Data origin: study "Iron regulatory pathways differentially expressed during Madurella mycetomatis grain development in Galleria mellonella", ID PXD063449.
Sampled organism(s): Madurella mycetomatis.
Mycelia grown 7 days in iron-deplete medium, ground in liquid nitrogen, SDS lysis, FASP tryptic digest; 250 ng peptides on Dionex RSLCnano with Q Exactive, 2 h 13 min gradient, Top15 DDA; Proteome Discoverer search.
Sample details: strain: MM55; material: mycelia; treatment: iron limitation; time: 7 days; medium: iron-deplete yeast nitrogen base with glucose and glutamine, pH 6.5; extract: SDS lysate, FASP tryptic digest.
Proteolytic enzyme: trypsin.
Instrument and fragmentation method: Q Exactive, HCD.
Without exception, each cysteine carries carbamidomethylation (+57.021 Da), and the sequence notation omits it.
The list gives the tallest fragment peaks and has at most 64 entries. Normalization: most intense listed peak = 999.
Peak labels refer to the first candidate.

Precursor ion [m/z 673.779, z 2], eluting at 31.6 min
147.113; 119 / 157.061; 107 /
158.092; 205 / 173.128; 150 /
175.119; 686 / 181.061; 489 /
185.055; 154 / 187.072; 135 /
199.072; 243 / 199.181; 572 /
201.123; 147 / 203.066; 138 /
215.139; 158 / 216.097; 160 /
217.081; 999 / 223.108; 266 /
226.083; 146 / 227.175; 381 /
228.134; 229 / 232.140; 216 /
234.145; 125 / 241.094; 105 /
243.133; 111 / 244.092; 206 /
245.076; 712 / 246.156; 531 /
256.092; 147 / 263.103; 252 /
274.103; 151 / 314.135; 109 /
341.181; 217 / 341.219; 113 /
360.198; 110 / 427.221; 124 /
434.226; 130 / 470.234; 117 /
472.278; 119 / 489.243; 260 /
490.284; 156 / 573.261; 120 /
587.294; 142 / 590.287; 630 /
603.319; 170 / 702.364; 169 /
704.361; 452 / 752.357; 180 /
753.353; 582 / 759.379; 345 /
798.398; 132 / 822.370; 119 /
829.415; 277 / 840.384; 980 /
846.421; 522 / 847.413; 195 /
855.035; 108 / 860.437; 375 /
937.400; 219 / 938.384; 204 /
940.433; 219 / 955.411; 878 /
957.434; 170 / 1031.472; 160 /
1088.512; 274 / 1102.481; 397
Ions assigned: {"175.119": "y(1) +R", "246.156": "y(2) +A", "489.243": "y(4) +NE", "590.287": "y(5) +T", "753.353": "y(6) +Y", "840.384": "y(7) +S", "955.411": "y(8) +D", "1102.481": "y(9) +F", "245.076": "b(2) +DE", "158.092": "y(1)-NH3", "573.261": "y(5)-NH3", "822.370": "y(7)-H2O", "937.400": "y(8)-H2O", "938.384": "y(8)-NH3", "217.081": "a(2)", "185.055": "int(DS-H2O)", "203.066": "int(DS)", "216.097": "int(TN)", "226.083": "int(NE-H2O)", "244.092": "int(NE)", "263.103": "int(FD)"}
Likeliest peptide: DEFDSYTNEAR
Assignment confidence: 0.99
Modified residues: none
Chemical formula: C56H79N15O24
Calculated mass: 1345.5422 Da
Share of listed intensity explained: 49%
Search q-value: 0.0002